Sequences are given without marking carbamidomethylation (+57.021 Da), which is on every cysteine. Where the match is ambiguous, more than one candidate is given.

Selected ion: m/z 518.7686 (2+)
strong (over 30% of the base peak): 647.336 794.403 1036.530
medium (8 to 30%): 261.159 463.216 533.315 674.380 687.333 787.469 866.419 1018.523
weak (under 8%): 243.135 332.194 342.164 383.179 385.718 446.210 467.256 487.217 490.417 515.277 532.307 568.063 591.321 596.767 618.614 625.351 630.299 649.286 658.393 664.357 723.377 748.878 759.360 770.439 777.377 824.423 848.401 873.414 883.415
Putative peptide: ELFDK[Lactyl]ANK (confidence 0.75)
Assignments: 1036.530 = precursor; 794.403 = y6; 647.336 = y5; 261.159 = y2; 687.333 = b5-H2O; 532.307 = y4; 630.299 = y5-NH3; 487.217 = b4-H2O; 243.135 = b2; 332.194 = y3; 515.277 = y4-NH3; 873.414 = b7-NH3; 777.377 = y6-NH3; 759.360 = b6-NH3

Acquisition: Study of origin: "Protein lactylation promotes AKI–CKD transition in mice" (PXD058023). Sample from Mus musculus. Sample conditions: material: kidney. Digestion: trypsin. The instrument was timsTOF Pro. Fragments with a clear isotope pattern were recalculated as singly charged ions.